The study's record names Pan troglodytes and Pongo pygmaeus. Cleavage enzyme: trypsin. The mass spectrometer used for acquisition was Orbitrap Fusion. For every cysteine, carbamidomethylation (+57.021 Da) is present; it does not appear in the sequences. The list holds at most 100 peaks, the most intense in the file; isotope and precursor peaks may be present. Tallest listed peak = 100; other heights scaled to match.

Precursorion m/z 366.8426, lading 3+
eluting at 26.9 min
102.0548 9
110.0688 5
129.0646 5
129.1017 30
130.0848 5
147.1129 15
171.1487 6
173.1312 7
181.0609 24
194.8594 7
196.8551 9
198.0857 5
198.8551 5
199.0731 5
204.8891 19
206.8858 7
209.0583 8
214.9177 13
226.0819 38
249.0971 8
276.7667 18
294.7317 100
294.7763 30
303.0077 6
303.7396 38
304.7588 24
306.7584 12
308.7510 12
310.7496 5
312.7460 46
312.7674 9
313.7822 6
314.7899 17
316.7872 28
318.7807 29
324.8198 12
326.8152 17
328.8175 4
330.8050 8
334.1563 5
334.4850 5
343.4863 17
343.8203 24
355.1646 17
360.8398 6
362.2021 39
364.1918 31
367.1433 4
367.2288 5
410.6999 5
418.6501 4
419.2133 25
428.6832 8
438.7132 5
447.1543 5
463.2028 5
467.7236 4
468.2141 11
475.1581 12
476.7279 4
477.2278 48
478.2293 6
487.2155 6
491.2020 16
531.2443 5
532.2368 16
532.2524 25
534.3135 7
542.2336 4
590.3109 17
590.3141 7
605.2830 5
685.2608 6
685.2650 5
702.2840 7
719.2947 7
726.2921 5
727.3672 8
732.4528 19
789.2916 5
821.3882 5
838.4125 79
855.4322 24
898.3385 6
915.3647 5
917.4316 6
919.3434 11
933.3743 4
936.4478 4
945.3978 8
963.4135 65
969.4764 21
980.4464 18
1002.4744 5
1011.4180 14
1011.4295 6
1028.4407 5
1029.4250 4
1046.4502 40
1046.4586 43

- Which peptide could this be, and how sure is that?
    ENQHLDSQK - 0.99

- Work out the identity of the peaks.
  147.1129 (y1), 362.2021 (y3), 477.2278 (y4), 590.3141 (y5), 727.3672 (y6), 364.1918 (y6²⁺), 855.4322 (y7), 969.4764 (y8), 129.1017 (y1-H2O), 130.0848 (y1-NH3), 838.4125 (y7-NH3), 419.2133 (y7-H2O²⁺), 476.7279 (y8-NH3²⁺), 226.0819 (b2-H2O), 491.2020 (b4-H2O), 102.0548 (a1), 360.8398 (parent-H2O³⁺), 110.0688 (Imm-H), 478.2293 (y4 13C)

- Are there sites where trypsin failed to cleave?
  None present.

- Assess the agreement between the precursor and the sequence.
  Calculation gives m/z 366.8440, hence an error of -3.8 ppm.

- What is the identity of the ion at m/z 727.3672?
  It is y6 at m/z 727.3672: the last 6 residues (HLDSQK), charge 1+.